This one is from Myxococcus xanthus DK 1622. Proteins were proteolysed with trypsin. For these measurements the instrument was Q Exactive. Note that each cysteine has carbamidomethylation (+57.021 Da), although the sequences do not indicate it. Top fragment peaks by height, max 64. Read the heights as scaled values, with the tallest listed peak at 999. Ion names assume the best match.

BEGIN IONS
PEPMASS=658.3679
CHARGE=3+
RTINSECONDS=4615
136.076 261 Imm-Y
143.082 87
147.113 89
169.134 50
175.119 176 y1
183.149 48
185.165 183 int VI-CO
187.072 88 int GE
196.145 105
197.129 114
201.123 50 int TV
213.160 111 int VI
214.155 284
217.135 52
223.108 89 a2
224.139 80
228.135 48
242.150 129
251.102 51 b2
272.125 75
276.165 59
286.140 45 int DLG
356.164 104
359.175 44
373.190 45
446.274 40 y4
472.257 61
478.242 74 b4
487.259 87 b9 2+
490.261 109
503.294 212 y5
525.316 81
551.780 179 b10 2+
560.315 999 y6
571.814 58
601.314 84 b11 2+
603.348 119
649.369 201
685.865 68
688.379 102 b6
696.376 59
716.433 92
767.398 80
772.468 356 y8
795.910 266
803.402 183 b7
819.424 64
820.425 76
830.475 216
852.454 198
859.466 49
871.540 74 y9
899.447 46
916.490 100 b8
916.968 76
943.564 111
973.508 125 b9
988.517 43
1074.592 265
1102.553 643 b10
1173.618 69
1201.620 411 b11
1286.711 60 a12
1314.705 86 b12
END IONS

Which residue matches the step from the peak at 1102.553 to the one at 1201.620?
The interval measures 99.067 and matches valine (V), residue mass 99.068.

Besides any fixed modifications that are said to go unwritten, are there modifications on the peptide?
No, none.

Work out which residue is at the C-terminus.
R = arginine.

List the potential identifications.
SYARPLDLGEVIVGGTVAR
Reliability: 0.99